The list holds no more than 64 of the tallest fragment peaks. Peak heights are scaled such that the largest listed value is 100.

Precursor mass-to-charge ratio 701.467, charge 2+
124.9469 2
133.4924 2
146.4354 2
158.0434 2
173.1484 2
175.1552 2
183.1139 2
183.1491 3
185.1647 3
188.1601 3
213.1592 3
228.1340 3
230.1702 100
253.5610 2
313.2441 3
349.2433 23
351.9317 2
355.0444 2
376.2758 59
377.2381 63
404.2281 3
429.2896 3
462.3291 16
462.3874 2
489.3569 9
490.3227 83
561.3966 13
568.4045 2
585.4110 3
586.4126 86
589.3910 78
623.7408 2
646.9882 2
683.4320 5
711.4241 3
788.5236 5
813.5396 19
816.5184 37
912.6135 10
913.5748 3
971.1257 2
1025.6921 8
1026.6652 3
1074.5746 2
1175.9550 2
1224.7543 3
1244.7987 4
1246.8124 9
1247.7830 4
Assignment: [+229.1629]-FLVLNPIK[+229.1629]
Estimated confidence: high, 99%
Modified residues: a TMT 6/10/11-plex tag on the N-terminus and a TMT 6/10/11-plex tag on K8 | Share of listed intensity explained: 89% | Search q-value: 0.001 | Residues the ladder does not order: L4-N5
Marked peaks: 185.1647 (int(LV-CO)), 213.1592 (int(LV)), 228.1340 (int(LN)), 230.1702 (tag ion), 349.2433 (a1), 376.2758 (y1), 377.2381 (b1), 462.3291 (a2), 489.3569 (y2), 490.3227 (b2), 561.3966 (a3), 568.4045 (y3-H2O), 586.4126 (y3), 589.3910 (b3), 683.4320 (y4-NH3), 788.5236 (a5), 813.5396 (y5), 816.5184 (b5), 912.6135 (y6), 913.5748 (b6), 1025.6921 (y7)

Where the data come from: Material from Homo sapiens was analysed. Recorded for this sample: material: lysate mix of HEK293, K-562, HepG2 cells and placenta; method: kinobeads pull-down, TMT labelled. enzyme=trypsin.